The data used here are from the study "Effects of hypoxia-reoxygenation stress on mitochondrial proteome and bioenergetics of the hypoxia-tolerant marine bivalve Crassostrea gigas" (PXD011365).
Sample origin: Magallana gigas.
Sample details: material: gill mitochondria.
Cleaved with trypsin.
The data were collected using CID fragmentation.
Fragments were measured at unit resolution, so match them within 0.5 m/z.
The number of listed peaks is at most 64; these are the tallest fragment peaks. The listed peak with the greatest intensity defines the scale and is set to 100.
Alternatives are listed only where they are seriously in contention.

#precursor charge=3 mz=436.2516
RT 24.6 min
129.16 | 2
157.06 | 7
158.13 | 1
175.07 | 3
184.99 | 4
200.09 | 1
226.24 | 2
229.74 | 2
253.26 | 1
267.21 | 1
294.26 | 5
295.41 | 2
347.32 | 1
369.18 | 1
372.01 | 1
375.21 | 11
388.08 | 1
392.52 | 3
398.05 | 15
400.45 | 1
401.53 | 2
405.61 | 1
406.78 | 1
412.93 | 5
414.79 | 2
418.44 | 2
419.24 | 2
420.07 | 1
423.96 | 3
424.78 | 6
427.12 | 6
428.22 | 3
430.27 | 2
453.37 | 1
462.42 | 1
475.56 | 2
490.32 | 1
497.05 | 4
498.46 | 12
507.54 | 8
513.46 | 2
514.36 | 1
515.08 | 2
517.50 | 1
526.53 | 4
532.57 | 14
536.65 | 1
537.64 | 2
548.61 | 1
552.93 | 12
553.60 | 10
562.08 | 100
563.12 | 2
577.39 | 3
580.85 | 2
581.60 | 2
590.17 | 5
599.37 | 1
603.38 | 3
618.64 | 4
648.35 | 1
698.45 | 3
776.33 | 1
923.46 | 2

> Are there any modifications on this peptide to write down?
No, nothing to report.

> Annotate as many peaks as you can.
157.06: a2 | 184.99: b2 | 375.21: y10^3 | 398.05: y7^2 | 513.46: b5 | 526.53: y9^2 | 552.93: y10-H2O^2 | 562.08: y10^2 | 590.17: y5 | 618.64: y11^2

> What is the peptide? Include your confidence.
AIAKEGFDKISK - very high